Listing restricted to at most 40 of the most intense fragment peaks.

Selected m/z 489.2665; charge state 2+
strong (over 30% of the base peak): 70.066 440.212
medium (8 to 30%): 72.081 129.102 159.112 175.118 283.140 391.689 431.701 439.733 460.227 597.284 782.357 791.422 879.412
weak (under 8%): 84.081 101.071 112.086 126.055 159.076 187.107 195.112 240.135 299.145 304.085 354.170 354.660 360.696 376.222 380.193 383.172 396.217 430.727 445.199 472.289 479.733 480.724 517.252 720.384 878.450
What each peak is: 72.081 = immonium V; 84.081 = immonium K-NH3; 129.102 = y(1)-H2O; 159.112 = a(2); 187.107 = b(2); 240.135 = b(3)-H2O; 360.696 = y(7)^2+; 376.222 = y(4); 396.217 = y(8)^2+; 430.727 = y(9)-H2O^2+; 439.733 = y(9)^2+; 720.384 = y(7); 791.422 = y(8); 878.450 = y(9)
Top candidate: VSATDKATGK
Estimated confidence: very likely
Also possible: -
PTMs: none; Error: -0.5 ppm; Share of listed intensity explained: 27%; Bonds covered: 4 of 9; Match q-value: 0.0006; Neutral mass: 976.518 Da; Stretches of unproven order: T4-K6, A7-K10

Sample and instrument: The biological material was derived from Maribacter sp. MAR_2009_72. Sample details: strain: MAR_2009_72 (DSM 29384); material: cells; medium: HaHa_100V with 0.3 g/L casamino acids; treatment: galactose; dose: 2 g/L; time: harvest at OD600 0.25. Enzyme used for proteolysis: trypsin. Which instrument and fragmentation? Q Exactive HF and HCD.